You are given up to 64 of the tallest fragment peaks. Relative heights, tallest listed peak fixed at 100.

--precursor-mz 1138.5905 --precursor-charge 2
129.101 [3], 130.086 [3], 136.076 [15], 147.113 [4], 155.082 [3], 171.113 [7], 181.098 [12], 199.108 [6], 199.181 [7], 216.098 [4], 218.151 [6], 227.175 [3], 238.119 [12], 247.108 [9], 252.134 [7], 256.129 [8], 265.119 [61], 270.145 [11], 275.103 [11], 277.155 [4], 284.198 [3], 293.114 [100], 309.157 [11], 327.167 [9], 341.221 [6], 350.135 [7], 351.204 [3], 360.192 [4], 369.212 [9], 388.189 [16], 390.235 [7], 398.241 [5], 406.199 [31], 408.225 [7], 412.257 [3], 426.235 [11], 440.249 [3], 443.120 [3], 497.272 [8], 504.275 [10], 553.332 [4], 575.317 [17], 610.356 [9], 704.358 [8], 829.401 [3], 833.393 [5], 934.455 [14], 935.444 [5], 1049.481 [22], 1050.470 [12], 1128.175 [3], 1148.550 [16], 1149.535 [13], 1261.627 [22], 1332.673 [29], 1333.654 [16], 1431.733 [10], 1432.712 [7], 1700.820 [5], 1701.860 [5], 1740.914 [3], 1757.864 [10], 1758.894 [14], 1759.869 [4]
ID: EYLIGPTAVALVDTEEANTAAK (high, 99%)
Modified residues: none
Calculated monoisotopic mass: 2275.1584 Da
Share of listed intensity explained: 76%
Backbone bonds with an ion: 16 of 21
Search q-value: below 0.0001
Protein: Large ribosomal subunit protein uL10 (rplJ, A0A0B7GYU5)
Location: 77-98
Neutral mass: 2275.166 Da
Annotated peaks: [(129.101, "y1-H2O"), (130.086, "y1-NH3"), (136.076, "imm. Y"), (147.113, "y1"), (155.082, "internal GP"), (171.113, "internal IG"), (181.098, "internal PT-H2O"), (199.108, "internal PT"), (199.181, "internal LI-CO"), (216.098, "internal NT"), (218.151, "y2"), (227.175, "internal LI"), (238.119, "internal GPT-H2O"), (252.134, "internal PTA-H2O"), (256.129, "internal GPT"), (265.119, "a2"), (270.145, "internal PTA"), (275.103, "b2-H2O"), (277.155, "internal YL"), (284.198, "internal LIG"), (293.114, "b2"), (327.167, "internal GPTA"), (369.212, "internal IGPT"), (388.189, "b3-H2O"), (390.235, "y4"), (406.199, "b3"), (440.249, "internal PTAVA"), (504.275, "y5"), (553.332, "internal PTAVAL"), (575.317, "y6"), (704.358, "y7"), (833.393, "y8"), (934.455, "y9"), (1049.481, "y10"), (1148.550, "y11"), (1261.627, "y12"), (1332.673, "y13"), (1431.733, "y14"), (1701.860, "b16"), (1757.864, "y18")]

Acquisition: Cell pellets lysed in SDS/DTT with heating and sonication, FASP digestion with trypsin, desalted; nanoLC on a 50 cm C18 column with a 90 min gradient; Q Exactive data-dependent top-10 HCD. The sample: material: cell pellet. Digestion was done with trypsin. Mass spectrometer: Q Exactive.